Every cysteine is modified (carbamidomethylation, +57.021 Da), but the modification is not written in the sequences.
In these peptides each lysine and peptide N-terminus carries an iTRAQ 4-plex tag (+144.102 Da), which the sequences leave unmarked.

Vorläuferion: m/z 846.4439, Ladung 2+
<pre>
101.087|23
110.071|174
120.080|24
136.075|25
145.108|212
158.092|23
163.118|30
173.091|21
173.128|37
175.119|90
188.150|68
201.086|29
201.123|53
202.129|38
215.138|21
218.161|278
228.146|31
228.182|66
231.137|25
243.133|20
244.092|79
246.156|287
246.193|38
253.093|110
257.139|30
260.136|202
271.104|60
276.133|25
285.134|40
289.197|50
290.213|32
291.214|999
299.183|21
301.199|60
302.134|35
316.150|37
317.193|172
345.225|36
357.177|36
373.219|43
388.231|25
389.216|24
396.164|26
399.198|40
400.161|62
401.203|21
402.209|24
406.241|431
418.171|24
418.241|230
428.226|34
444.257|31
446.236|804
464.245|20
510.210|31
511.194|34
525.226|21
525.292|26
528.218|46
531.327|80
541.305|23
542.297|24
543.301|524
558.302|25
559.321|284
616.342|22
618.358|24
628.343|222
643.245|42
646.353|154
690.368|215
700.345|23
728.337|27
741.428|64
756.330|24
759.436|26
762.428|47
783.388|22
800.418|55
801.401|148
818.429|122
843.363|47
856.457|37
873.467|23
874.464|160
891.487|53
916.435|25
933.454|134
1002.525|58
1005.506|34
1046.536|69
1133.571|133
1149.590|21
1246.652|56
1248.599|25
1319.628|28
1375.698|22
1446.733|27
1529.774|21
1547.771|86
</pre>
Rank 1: TAELSLDQFHDK (very high)
Calculated monoisotopic mass: 1690.8770 Da
Bonds covered: 11 of 11
Protein match: Calnexin (Canx, P35564)
Position in protein: 172-183
Taxon: Mus musculus
Measured neutral mass: 1690.873 Da
Order taken from the database: none
Matched peaks: 110.071 imm H, 120.080 imm F, 145.108 whole tag, 173.091 int(AE-CO), 173.128 int(LS-CO), 201.086 int(AE), 201.123 int(LS), 215.138 int(EL-CO), 218.161 a1, 243.133 int(EL), 244.092 int(DQ), 246.156 b1, 253.093 int(HD), 257.139 int(FH-CO), 276.133 int(QF), 285.134 int(FH), 289.197 a2, 291.214 y1, 299.183 b2-H2O, 316.150 int(SLD), 317.193 b2, 357.177 int(LDQ), 388.231 y2-H2O, 389.216 y2-NH3, 400.161 int(FHD), 401.203 int(AELS), 406.241 y2, 418.241 a3, 428.226 b3-H2O, 446.236 b3, 525.292 y3-H2O, 528.218 int(DQFH), 531.327 a4, 541.305 b4-H2O, 543.301 y3, 559.321 b4, 618.358 a5, 628.343 b5-H2O, 646.353 b5, 690.368 y4, 741.428 b6-H2O, 759.436 b6, 800.418 y5-H2O, 801.401 y5-NH3, 818.429 y5, 856.457 b7-H2O, 874.464 b7, 916.435 y6-NH3, 933.454 y6, 1002.525 b8, 1046.536 y7, 1133.571 y8, 1149.590 b9, 1246.652 y9, 1375.698 y10, 1446.733 y11

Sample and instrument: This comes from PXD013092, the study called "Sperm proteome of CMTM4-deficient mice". The biological material was derived from Mus musculus. Sample conditions: material: sperm; itraq mix: Cmtm4 knockout and wild type. Digested with trypsin. Instrument: Q Exactive.